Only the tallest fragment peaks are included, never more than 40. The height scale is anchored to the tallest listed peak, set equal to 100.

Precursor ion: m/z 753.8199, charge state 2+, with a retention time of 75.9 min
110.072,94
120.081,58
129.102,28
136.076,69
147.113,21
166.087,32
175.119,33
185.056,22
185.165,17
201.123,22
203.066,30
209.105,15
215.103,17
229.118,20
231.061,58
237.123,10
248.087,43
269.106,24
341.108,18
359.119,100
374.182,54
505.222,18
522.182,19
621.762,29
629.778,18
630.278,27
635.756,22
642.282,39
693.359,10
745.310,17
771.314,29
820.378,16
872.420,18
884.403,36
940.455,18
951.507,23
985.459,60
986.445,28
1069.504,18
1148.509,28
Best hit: DDQYTLEHMHAF (99%)
Modified residues: none
Theoretical neutral mass: 1505.6245 Da
Error: +0.5 ppm
Intensity explained: 69%
Bonds covered: 10 of 11
Protein: NudC domain-containing protein 1 (NUDCD1, Q96RS6)
Taxon: Homo sapiens
Neutral mass: 1505.625 Da
Order not shown by the fragments: none
Fragment annotation: 166.09 is y1+; 237.12 is y2+; 374.18 is y3+; 505.22 is y4+; 642.28 is y5+; 771.31 is y6+; 884.40 is y7+; 985.46 is y8+; 1148.51 is y9+; 231.06 is b2+; 359.12 is b3+; 522.18 is b4+; 635.76 is b10++; 629.78 is y10-H2O++; 630.28 is y10-NH3++; 341.11 is b3-H2O+; 203.07 is a2+; 745.31 is prec-NH3++; 209.11 is internal HA; 269.11 is internal HM; 110.07 is immonium H; 120.08 is immonium F; 136.08 is immonium Y

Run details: Organism of origin: Homo sapiens. Experimental condition: strain: LoVo. Fragment ions were generated by HCD.